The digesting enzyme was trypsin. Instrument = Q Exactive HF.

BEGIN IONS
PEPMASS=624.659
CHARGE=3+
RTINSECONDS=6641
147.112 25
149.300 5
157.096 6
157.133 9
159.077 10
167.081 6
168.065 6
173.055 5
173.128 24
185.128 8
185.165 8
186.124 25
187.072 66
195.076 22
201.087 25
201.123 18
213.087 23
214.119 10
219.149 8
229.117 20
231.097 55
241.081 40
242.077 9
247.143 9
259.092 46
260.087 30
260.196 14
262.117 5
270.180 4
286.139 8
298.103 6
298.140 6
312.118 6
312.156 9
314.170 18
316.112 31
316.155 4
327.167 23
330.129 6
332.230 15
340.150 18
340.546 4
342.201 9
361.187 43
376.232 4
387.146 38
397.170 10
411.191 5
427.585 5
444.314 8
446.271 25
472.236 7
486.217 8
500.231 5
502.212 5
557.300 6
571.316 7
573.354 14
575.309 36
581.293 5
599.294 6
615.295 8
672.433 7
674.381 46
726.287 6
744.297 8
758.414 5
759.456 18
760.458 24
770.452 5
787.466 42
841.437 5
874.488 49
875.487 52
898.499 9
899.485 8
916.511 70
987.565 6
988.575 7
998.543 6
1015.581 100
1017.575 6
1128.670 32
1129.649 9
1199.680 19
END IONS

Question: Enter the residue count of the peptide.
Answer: Its length is 17 residues.

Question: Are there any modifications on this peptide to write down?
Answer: No.

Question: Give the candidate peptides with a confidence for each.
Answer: EEVGEEAIVELVENGKK
Match confidence: firm, 99%

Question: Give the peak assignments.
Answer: {"y1": 147.112, "y3": 332.230, "y4": 446.271, "y5": 575.309, "y6": 674.381, "y7": 787.466, "y8": 916.511, "y9": 1015.581, "y10": 1128.670, "y11": 1199.680, "b2": 259.092, "b7": 744.297, "y5-H2O": 557.300, "y7-NH3": 770.452, "y8-H2O": 898.499, "y8-NH3": 899.485, "y9-NH3": 998.543, "b2-H2O": 241.081, "b3-H2O": 340.150, "b4-H2O": 397.170, "b7-H2O": 726.287, "a2": 231.097, "int(VG)": 157.096, "int(AI-CO)": 157.133, "int(GE-CO)": 159.077, "int(AI)": 185.128, "int(GK)": 186.124, "int(GE)": 187.072, "int(EA)": 201.087, "int(EV-CO)": 201.123, "int(EV)": 229.117, "int(EVG)": 286.139, "int(GEE-H2O)": 298.103, "int(EEA-H2O)": 312.118, "int(EAI)": 314.170, "int(GEE)": 316.112, "int(EEA)": 330.129, "int(IVE)": 342.201}

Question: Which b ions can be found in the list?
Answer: b2 and b7.

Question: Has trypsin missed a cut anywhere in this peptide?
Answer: Missed cleavages: 1; C-terminal to K16.